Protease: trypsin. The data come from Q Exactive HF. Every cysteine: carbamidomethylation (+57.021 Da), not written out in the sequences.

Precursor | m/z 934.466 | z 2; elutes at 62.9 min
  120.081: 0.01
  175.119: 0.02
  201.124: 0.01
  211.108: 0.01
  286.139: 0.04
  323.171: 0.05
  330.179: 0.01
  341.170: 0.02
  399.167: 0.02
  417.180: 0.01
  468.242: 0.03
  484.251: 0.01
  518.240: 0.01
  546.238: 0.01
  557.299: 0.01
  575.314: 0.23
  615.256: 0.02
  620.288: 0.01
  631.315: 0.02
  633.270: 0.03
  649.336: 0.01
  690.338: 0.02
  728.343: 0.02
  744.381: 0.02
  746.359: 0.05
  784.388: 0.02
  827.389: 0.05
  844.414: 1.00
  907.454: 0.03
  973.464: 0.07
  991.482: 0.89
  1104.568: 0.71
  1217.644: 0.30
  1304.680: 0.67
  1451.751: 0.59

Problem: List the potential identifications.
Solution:
- EVGMFSLLFPGDASLER, probability 0.99

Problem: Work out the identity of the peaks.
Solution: 844.414 y8, 991.482 y9, 1104.568 y10, 1304.680 y12, 1451.751 y13, 1217.644 y11, 575.314 y5, 973.464 y9-H2O, 746.359 b7-H2O, 827.389 y8-NH3, 286.139 b3, 633.270 b6-H2O, 399.167 b4-H2O, 175.119 y1, 690.338 y6, 557.299 y5-H2O, 546.238 b5-H2O, 201.124 a2, 120.081 Imm-F, 211.108 b2-H2O, 417.180 b4

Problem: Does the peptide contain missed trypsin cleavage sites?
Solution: It has none.

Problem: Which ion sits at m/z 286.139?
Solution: Peak at m/z 286.139, assigned b3: the first 3 residues (EVG), charge 1+.